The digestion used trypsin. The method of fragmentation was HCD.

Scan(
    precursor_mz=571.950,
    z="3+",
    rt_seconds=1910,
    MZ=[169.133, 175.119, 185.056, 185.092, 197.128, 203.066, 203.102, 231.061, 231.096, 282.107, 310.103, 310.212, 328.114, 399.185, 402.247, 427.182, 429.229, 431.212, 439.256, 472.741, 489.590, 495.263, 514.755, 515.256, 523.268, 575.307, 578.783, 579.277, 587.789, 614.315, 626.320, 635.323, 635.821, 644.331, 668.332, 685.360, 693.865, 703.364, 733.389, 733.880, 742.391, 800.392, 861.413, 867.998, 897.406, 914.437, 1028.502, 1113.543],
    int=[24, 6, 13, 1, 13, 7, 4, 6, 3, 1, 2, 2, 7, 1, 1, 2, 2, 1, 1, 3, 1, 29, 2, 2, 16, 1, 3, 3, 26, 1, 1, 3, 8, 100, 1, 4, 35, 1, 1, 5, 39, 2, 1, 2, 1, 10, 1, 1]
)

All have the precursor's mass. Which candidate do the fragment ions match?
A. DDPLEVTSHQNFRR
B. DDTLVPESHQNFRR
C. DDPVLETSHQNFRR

C; DDPVLETSHQNFRR. Matched fragment ions of the b and y series: 8 for A, 6 for B and 11 for C.

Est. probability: 0.99
Fragment assignments: y1 (175.119) | y6++ (429.229) | y7++ (472.741) | y8++ (523.268) | y9++ (587.789) | y10++ (644.331) | y11++ (693.865) | y12++ (742.391) | y12+++ (495.263) | b2 (231.061) | b3 (328.114) | b4 (427.182) | y4-NH3 (575.307) | y5-NH3 (703.364) | y8-NH3 (1028.502) | y8-NH3++ (514.755) | y9-H2O++ (578.783) | y9-NH3++ (579.277) | y10-H2O++ (635.323) | y10-NH3++ (635.821) | y12-H2O++ (733.389) | y12-NH3++ (733.880) | b3-H2O (310.103) | a2 (203.066) | a4 (399.185) | internal PV-CO (169.133) | internal PV (197.128) | internal ET-CO (203.102) | internal ET (231.096) | internal PVL (310.212) | internal LETS (431.212) | internal PVLE (439.256) | y8-NH3++ iso1 (515.256)